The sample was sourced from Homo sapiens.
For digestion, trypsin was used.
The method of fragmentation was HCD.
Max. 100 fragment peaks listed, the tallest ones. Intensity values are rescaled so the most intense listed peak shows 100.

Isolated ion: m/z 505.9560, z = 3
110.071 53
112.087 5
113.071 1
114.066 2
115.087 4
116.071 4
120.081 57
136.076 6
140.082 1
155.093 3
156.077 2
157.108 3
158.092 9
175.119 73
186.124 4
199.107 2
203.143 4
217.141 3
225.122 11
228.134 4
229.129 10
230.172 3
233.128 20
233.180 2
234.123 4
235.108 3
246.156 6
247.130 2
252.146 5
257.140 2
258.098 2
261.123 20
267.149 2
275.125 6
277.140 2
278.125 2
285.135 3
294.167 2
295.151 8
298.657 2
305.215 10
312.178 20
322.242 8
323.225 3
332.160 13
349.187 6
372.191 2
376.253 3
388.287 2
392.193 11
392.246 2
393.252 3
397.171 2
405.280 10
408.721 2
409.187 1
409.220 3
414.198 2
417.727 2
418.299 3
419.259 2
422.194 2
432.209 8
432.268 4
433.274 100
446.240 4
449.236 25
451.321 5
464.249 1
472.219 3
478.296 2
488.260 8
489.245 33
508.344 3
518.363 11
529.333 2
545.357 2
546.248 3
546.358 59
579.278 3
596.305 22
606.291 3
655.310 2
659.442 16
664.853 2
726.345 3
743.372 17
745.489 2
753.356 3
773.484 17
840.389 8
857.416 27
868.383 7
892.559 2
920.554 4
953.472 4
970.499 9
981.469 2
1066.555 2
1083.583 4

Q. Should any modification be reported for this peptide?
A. Yes, as follows: a TMTpro tag on the N-terminus.

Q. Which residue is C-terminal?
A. Arginine, R.

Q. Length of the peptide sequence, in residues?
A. The peptide is 9 residues long.

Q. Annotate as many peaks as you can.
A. {"175.12": "y1", "312.18": "y2", "449.24": "y3", "225.12": "y3²⁺", "596.31": "y4", "298.66": "y4²⁺", "743.37": "y5", "372.19": "y5²⁺", "857.42": "y6", "970.50": "y7", "1083.58": "y8", "433.27": "b1", "546.36": "b2", "659.44": "b3", "773.48": "b4", "920.55": "b5", "157.11": "y1-H2O", "158.09": "y1-NH3", "294.17": "y2-H2O", "295.15": "y2-NH3", "432.21": "y3-NH3", "579.28": "y4-NH3", "726.35": "y5-NH3", "840.39": "y6-NH3", "953.47": "y7-NH3", "1066.56": "y8-NH3", "529.33": "b2-NH3", "405.28": "a1", "518.36": "a2", "745.49": "a4", "892.56": "a5", "228.13": "LN internal", "247.13": "HH-CO internal", "257.14": "FH-CO internal", "275.13": "HH internal", "285.14": "FH internal", "409.19": "NFF internal", "422.19": "FHH internal", "546.25": "NFFH internal", "110.07": "immonium H", "112.09": "immonium R-NH3", "120.08": "immonium F", "305.22": "whole tag"}

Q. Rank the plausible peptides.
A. (tmtpro)-QILNFFHHR [high]